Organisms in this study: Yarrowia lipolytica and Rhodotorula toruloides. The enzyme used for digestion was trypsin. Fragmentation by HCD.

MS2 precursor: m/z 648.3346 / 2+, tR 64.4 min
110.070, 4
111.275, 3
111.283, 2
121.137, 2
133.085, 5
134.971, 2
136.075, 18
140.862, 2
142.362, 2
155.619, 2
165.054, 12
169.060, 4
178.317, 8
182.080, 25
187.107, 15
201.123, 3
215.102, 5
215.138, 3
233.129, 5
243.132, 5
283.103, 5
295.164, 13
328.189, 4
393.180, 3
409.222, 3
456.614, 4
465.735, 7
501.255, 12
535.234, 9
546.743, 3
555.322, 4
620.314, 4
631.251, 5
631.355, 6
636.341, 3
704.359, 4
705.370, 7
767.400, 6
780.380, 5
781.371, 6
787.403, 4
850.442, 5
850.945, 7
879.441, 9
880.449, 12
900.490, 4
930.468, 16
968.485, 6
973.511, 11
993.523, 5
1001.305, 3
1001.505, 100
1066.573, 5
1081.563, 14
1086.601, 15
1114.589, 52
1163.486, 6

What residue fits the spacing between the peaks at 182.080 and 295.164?
Measured gap 113.084 versus residue mass 113.084: a match to leucine or isoleucine (L/I).

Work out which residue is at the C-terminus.
Y, tyrosine.

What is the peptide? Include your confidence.
#1 DVLARPDYALY 99%

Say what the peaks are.
136.075 -> immonium Y; 182.080 -> y1; 187.107 -> a2; 215.102 -> b2; 295.164 -> y2; 328.189 -> b3; 465.735 -> b8++; 501.255 -> b9++; 555.322 -> b5; 767.400 -> b7; 879.441 -> y7-H2O; 930.468 -> b8; 968.485 -> y8; 973.511 -> a9; 1001.505 -> b9; 1081.563 -> y9; 1114.589 -> b10

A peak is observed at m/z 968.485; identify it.
The ion at m/z 968.485 is y8, corresponding to the last 8 residues (ARPDYALY), charge 1+.

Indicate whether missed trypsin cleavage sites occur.
It has none.